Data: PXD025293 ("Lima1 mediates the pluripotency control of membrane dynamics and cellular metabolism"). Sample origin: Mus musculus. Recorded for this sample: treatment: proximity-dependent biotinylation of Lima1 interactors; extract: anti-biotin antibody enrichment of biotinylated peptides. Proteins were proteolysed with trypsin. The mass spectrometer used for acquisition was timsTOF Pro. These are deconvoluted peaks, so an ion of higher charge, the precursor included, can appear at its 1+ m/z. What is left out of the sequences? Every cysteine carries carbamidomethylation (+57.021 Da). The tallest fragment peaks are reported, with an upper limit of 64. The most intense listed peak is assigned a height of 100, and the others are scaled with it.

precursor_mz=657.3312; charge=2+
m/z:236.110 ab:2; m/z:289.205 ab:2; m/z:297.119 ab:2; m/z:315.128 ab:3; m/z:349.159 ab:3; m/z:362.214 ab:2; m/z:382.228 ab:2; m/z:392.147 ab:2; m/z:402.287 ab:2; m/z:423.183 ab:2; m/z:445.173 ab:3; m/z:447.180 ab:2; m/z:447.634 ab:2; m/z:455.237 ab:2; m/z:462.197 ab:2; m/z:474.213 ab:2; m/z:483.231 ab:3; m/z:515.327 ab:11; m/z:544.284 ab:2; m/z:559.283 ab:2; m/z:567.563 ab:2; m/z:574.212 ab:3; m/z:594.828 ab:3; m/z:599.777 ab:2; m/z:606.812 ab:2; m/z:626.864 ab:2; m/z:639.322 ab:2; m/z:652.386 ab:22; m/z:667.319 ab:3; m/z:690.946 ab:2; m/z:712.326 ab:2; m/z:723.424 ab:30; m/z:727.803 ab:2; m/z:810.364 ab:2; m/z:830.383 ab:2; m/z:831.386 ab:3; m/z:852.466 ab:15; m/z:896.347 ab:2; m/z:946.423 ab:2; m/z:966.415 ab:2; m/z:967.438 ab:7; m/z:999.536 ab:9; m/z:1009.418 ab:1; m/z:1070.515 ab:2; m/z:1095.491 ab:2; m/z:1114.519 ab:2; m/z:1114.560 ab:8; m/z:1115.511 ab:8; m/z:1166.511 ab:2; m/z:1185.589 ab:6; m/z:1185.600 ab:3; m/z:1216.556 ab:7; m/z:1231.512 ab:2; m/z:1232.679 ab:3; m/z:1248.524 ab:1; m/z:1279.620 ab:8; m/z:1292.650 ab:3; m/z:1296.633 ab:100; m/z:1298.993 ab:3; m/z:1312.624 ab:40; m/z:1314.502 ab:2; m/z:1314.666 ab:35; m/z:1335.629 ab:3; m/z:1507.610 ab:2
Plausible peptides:
  QADFEAHNILR | 99%
PTMs: none | Formula: C57H88N18O18 | Calculated mass: 1312.6524 Da | Precursor error: -3.5 ppm | Matched intensity: 28% | Cleavages seen: 7 of 10 | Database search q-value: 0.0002 | From protein: GMP synthase [glutamine-hydrolyzing] (Gmps, Q3THK7) | Protein positions: 590-600 | Taxon: Mus musculus | Observed mass: 1312.648 Da
Fragment ions: 515.33: y4, 652.39: y5, 723.42: y6, 362.21: y6^2+, 852.47: y7, 999.54: y8, 1114.56: y9, 1185.60: y10, 315.13: b3, 462.20: b4, 297.12: b3-H2O, 445.17: b4-NH3, 574.21: b5-NH3, 896.35: b8-NH3, 392.15: int(DFE)